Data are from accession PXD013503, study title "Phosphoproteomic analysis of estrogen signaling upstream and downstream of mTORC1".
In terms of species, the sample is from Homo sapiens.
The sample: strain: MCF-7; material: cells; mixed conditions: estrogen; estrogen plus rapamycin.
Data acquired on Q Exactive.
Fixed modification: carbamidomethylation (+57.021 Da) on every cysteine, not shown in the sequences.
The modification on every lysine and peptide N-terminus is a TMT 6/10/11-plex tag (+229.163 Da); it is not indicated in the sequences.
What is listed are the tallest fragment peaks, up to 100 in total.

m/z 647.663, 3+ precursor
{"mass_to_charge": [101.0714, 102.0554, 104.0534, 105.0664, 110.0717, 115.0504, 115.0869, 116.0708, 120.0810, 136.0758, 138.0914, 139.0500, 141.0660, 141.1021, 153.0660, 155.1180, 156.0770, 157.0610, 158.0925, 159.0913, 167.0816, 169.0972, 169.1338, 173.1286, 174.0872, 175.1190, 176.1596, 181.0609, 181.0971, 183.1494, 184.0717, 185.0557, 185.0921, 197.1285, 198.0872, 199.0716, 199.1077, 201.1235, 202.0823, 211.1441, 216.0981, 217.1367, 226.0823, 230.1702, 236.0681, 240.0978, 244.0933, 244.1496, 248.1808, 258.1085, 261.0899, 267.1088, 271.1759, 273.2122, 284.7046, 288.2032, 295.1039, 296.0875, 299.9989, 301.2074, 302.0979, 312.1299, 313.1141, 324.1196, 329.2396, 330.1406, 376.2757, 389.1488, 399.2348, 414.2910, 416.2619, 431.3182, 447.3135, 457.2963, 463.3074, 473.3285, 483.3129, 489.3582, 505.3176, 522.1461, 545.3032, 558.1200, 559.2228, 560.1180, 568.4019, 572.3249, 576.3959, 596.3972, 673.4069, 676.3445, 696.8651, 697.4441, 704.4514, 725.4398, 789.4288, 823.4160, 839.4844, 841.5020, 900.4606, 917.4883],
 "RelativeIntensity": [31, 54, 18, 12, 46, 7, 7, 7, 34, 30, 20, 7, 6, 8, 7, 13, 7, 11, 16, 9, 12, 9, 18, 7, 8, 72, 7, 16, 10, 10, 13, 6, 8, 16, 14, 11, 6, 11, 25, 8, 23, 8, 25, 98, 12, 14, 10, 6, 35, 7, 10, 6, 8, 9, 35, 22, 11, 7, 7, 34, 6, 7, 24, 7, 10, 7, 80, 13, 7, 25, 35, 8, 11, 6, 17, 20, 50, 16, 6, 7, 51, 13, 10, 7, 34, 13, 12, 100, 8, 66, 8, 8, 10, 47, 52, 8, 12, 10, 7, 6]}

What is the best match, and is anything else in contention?
- ALS[Phospho]IENSQLMEQLR, 0.99

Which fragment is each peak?
101.0714,immonium Q
102.0554,immonium E
104.0534,immonium M
158.0925,y1-NH3
175.1190,y1
230.1702,intact tag
271.1759,y2-NH3
273.2122,a1
288.2032,y2
301.2074,b1
312.1299,int. NSQ-H2O
330.1406,int. NSQ
389.1488,int. MEQ
399.2348,y3-NH3
414.2910,b2
416.2619,y3
483.3129,b3-H3PO4
545.3032,y4
596.3972,b4-H3PO4
676.3445,y5
725.4398,b5-H3PO4
789.4288,y6
823.4160,b5
839.4844,b6-H3PO4
900.4606,y7-NH3
917.4883,y7

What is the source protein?
Protein LDOC1 (LDOC1, O95751), residues 18 to 31.

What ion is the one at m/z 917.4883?
The annotation at m/z 917.4883 is y7, which stands for the last 7 residues (QLMEQLR), charge 1+.

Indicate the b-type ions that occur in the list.
b1, b2 and b5.

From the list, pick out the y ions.
y1, y2, y3, y4, y5, y6 and y7.